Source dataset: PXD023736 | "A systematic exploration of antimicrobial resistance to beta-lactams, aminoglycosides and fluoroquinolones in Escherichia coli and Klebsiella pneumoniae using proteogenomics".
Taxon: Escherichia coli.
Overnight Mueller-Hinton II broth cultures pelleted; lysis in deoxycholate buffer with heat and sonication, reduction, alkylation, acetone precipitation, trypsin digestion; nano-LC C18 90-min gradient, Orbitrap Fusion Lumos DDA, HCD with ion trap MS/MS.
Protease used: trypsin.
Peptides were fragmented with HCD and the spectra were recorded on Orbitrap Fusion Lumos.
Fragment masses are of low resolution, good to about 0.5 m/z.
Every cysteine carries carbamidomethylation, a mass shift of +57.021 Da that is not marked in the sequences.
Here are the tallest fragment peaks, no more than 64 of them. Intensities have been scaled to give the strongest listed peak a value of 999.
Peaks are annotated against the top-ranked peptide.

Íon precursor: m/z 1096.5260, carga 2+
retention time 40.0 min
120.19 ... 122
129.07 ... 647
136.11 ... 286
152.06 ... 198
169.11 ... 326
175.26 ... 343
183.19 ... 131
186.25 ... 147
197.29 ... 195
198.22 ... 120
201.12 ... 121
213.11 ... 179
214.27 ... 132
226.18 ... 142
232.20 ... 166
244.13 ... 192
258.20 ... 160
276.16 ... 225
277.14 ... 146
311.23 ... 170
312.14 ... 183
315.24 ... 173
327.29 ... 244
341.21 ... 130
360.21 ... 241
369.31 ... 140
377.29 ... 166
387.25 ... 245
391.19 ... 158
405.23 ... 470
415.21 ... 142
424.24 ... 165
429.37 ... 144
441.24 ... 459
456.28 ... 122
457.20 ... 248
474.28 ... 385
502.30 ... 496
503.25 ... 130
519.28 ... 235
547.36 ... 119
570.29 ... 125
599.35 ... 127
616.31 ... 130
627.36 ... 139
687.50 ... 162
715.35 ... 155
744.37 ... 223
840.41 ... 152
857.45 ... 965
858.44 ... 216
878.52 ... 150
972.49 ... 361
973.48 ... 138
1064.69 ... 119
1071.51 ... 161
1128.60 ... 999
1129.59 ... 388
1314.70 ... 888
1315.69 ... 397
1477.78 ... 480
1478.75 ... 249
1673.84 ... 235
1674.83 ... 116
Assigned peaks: imm(F) 120.19, imm(Y) 136.11, y1 175.26, b2-H2O 258.20, b2 276.16, a3 377.29, b3-H2O 387.25, b3 405.23, y3-NH3 424.24, y3 441.24, b4-NH3 502.30, b4-NH3 isotope 503.25, b4 519.28, y4 570.29, b5-NH3 599.35, b5 616.31, a6 687.50, b6 715.35, y6 744.37, y7-NH3 840.41, y7 857.45, y7 isotope 858.44, b7 878.52, y8 972.49, y8 isotope 973.48, b8 1064.69, y9 1071.51, y10 1128.60, y10 isotope 1129.59, y11 1314.70, y11 isotope 1315.69, y12 1477.78, y12 isotope 1478.75, y14 1673.84, y14 isotope 1674.83
Ranked matches:
#1 KFENPVYWGVDLSSEHER: very strong, 99%
Monoisotopic mass: 2191.0334 Da; Mass error: +1.8 ppm; Share of listed intensity explained: 65%; Source protein: Asparagine--tRNA ligase (asnS, P58694); Observed mass: 2191.037 Da; Order not fixed by the main ion series: K1-F2, H16-E17